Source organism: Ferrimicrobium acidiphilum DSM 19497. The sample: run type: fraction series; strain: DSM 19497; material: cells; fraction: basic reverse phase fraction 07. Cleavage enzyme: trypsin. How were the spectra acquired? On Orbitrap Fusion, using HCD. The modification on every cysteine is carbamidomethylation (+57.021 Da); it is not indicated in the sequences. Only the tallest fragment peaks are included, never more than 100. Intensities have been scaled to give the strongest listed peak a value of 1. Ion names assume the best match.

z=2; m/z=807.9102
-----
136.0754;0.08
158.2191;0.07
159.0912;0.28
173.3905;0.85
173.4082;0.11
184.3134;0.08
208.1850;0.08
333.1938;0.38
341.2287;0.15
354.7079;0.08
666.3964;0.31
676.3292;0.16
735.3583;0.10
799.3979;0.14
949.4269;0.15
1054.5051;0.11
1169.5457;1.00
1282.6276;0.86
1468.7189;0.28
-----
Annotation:
ion	m/z
y2	333.1938
y5	676.3292
y8	949.4269
b3	341.2287
b6	666.3964
b10	1054.5051
b11	1169.5457
b12	1282.6276
b13	1468.7189
p-NH3++	799.3979
imm. W	159.0912
Top hit: RIAPLDSAN(deam)DDIWK [98%]
Modifications: deamidation on N9
Elemental formula: C71H111N19O24
Precursor error: +0.6 ppm
Backbone bonds with an ion: 7 of 13
From protein: T4-like virus tail tube protein gp19 (FEAC_09130, A0A0D8FVS7)
Position in protein: 72-85
Protein's organism: Ferrimicrobium acidiphilum
Order taken from the database: R1-A3, P4-D6, S7-N9